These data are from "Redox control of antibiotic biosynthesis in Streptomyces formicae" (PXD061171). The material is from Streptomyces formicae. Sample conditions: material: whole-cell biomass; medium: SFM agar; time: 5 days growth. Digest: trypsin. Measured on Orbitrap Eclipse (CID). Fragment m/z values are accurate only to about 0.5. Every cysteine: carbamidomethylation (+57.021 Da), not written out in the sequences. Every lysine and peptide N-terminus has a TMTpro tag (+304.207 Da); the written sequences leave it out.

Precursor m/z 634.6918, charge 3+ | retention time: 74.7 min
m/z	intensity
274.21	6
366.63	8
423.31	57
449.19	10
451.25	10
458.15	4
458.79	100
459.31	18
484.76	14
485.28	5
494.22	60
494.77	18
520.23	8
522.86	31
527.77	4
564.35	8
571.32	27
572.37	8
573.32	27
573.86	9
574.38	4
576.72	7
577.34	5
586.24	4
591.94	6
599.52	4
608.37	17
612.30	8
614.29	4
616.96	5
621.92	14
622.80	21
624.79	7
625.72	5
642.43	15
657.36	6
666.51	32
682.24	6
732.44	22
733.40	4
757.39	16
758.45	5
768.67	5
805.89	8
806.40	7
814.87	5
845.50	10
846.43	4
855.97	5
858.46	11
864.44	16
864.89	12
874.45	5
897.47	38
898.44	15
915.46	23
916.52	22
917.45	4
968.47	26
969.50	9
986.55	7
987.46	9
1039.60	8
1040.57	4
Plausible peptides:
- AGLDALAAGTDAPTVVR (confident)
Modifications: only the fixed ones; Monoisotopic mass: 1901.0543 Da; Bonds covered: 10 of 16; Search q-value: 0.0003; Protein: Malonyl CoA-acyl carrier protein transacylase (KY5_7334, A0A291QLB3); Neutral mass: 1901.054 Da; Order not fixed by the main ion series: A1-A5, P13-V15
Ions assigned: 274.21: y2, 423.31: b6^2+, 449.19: y9-H2O^2+, 458.15: y9^2+, 494.77: b8^2+, 522.86: b9^2+, 564.35: b10-H2O^2+, 571.32: y5, 572.37: y5 iso1, 573.32: b10^2+, 642.43: y6, 657.36: b12-H2O^2+, 666.51: b12^2+, 732.44: b5, 733.40: b5 iso1, 757.39: y7, 758.45: y7 iso1, 805.89: b15-H2O^2+, 845.50: b6, 846.43: b6 iso1, 858.46: y8, 864.44: b16^2+, 915.46: y9, 968.47: y10-H2O, 969.50: y10-H2O iso1, 986.55: y10, 987.46: b8